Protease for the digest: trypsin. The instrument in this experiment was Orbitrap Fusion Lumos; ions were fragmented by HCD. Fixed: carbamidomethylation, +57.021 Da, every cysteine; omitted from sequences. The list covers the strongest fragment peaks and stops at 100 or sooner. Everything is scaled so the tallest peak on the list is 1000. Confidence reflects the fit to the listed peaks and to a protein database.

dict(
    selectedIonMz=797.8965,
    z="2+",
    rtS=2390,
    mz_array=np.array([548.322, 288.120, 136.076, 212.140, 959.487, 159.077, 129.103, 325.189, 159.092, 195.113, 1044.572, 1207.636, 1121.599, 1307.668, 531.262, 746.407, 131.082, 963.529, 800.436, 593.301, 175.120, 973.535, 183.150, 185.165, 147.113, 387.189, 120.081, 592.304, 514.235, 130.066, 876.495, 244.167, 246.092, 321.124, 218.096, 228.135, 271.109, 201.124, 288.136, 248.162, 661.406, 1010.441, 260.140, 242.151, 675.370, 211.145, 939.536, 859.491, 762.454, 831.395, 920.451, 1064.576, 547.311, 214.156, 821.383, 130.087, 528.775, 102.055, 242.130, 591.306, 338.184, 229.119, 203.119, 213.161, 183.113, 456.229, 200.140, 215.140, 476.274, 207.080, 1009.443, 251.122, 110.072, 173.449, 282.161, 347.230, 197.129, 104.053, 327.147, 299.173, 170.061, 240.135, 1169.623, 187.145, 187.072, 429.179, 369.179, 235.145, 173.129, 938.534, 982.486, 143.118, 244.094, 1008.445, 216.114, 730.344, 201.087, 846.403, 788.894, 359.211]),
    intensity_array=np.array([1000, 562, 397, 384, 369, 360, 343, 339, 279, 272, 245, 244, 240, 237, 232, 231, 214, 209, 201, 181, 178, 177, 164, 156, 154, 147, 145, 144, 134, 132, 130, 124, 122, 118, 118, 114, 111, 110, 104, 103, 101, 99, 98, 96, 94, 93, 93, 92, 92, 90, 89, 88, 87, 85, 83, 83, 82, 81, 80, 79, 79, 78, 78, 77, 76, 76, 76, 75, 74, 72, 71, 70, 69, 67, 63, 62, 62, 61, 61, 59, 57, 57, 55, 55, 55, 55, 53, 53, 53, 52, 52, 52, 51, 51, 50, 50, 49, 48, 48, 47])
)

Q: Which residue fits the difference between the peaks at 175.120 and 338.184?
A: The peaks are 163.064 apart, matching tyrosine (Y) with residue mass 163.063.

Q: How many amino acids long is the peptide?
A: 14 residues in total.

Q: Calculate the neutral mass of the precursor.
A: The calculation (m/z − 1.00728) × 2 returns 1593.778 Da.

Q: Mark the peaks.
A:
102.055	imm E
136.076	imm Y
159.092	imm W
175.120	y1
244.094	int GEG
260.140	a2
288.120	int TGE
288.136	b2
327.147	b3-H2O
338.184	y2
548.322	y4
661.406	y5
762.454	y6
788.894	prec-H2O++
876.495	y7
963.529	y8
1064.576	y9
1121.599	y10
1307.668	y12

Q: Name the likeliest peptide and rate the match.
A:
* WTGEGTSNTIPIYR, probability 99%

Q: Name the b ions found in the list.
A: b2.